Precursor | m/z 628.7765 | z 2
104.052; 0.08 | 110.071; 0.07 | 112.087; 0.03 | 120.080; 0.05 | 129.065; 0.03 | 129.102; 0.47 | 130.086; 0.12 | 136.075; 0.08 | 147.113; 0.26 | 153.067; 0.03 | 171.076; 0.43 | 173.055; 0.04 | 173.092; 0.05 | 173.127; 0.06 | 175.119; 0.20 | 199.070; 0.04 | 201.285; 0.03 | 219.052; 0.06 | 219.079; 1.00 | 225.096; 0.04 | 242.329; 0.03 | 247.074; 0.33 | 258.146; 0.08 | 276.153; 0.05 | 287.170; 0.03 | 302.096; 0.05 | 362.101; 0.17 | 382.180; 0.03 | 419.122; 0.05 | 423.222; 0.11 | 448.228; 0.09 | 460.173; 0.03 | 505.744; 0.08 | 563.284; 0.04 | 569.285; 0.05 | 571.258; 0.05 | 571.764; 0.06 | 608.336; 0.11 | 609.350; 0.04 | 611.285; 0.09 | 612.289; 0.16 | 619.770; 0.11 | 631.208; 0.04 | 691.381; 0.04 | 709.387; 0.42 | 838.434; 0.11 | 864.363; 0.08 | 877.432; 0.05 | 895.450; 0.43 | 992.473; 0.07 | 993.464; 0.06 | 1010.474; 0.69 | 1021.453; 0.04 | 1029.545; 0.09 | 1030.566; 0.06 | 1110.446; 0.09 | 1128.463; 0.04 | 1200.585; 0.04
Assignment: DMDGETGKFEK
Match confidence: 99%
Molecular formula: C52H81N13O21S; Mass error: -0.5 ppm; Explained intensity: 73%; Measured neutral mass: 1255.538 Da
Ions assigned: 104.052 (imm(M)) | 120.080 (imm(F)) | 129.102 (y1-H2O+) | 130.086 (y1-NH3+) | 147.113 (y1+) | 173.055 (int DG) | 219.079 (a2+) | 247.074 (b2+) | 258.146 (y2-H2O+) | 276.153 (y2+) | 287.170 (int TGK) | 302.096 (int DGE) | 362.101 (b3+) | 419.122 (b4+) | 423.222 (y3+) | 448.228 (y8++) | 505.744 (y9++) | 571.258 (y10++) | 571.764 (y10++ isotope) | 608.336 (y5+) | 619.770 (precursor-H2O++) | 631.208 (b6-H2O+) | 691.381 (y6-H2O+) | 709.387 (y6+) | 838.434 (y7+) | 877.432 (y8-H2O+) | 895.450 (y8+) | 992.473 (y9-H2O+) | 1010.474 (y9+) | 1110.446 (b10+)

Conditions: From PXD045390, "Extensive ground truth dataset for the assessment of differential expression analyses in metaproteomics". Enzymatic digestion was performed using trypsin. Spectra from Orbitrap Exploris 480, fragmentation method HCD.